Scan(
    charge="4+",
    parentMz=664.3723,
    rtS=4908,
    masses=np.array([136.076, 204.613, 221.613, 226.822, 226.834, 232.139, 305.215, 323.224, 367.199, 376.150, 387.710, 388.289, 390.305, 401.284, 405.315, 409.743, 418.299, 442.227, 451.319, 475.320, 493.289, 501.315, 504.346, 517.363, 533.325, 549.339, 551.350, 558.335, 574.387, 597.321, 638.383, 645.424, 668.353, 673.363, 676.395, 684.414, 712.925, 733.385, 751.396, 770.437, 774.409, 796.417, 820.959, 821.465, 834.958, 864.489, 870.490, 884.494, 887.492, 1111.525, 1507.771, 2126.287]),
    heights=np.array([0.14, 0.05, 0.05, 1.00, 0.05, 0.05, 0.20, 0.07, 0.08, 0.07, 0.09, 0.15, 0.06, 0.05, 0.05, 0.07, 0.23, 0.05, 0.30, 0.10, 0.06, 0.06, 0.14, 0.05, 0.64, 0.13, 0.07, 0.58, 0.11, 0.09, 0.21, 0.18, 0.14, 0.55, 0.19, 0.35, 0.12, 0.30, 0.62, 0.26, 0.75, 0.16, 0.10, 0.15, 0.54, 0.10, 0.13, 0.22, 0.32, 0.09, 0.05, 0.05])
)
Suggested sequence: (+304.21)-LMDSIAK(+304.21)GDEVLTN(+0.98)GGLVGR - 0.99
Mods: a TMTpro tag on the N-terminus, a TMTpro tag on K7 and deamidation on N14
Precursor error: -0.2 ppm
Matched intensity: 56%
Bonds covered: 14 of 19
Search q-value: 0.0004
Neutral mass: 2653.460 Da
Order taken from the database: D3-S4, A6-K7, G16-V18, G19-R20
Peak annotations: y8+ = 774.409, b4+ = 751.396, y6+ = 558.335, y7+ = 673.363, b10++ = 834.958, b7++ = 684.414, y9+ = 887.492, b4-H2O+ = 733.385, b9++ = 770.437, b1+ = 418.299, b11++ = 884.494, whole tag = 305.215, int AK(+304.21)GD = 676.395, int AK(+304.21) = 504.346, b2+ = 549.339, b8++ = 712.925, b5+ = 864.489, y8++ = 387.710, y5+ = 501.315, a1+ = 390.305, y2+ = 232.139

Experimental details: Digestion: trypsin. For these measurements the instrument was Orbitrap Fusion Lumos.